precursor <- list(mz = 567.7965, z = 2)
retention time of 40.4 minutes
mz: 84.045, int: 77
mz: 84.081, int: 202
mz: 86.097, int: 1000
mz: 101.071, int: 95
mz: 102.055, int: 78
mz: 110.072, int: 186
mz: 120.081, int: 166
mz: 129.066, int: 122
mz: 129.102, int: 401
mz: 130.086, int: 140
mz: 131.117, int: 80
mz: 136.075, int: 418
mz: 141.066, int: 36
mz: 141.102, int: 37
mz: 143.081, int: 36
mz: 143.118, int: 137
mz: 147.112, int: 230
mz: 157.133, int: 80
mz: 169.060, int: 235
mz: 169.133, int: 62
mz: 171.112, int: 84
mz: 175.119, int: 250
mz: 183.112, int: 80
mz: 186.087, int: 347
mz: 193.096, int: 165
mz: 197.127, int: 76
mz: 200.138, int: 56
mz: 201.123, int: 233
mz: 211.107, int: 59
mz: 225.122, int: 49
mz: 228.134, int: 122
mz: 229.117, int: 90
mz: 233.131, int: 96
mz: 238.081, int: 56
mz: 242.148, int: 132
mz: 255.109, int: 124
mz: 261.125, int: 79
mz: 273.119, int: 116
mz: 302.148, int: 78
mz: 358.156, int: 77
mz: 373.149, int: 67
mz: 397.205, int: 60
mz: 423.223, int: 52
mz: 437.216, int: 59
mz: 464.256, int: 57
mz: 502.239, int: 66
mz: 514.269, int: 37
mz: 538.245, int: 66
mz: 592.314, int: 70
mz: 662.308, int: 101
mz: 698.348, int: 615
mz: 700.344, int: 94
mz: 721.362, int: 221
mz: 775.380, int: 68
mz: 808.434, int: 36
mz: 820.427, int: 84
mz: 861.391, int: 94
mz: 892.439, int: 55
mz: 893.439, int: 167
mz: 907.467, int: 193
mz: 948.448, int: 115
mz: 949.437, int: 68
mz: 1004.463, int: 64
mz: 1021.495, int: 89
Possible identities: {"INSVEQFAAR": "secure, 99%"}
Modifications: none; Formula: C49H79N15O16; Calculated monoisotopic mass: 1133.5829 Da; Bonds covered: 7 of 9; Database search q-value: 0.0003; Order taken from the database: F7-A9
Assignments:
- imm. E-H2O, 84.045
- imm. L/I, 86.097
- imm. Q, 101.071
- imm. E, 102.055
- imm. F, 120.081
- y1, 175.119
- a2, 200.138
- b2-NH3, 211.107
- b2, 228.134
- b4-NH3, 397.205
- y4, 464.256
- y5, 592.314
- y6, 721.362
- y7, 820.427
- y8, 907.467
- y9-NH3, 1004.463
- y9, 1021.495

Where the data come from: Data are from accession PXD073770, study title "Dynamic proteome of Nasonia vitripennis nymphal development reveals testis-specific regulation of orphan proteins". The sample was taken from Nasonia vitripennis. The enzyme used for digestion was trypsin. Spectra from Q Exactive HF.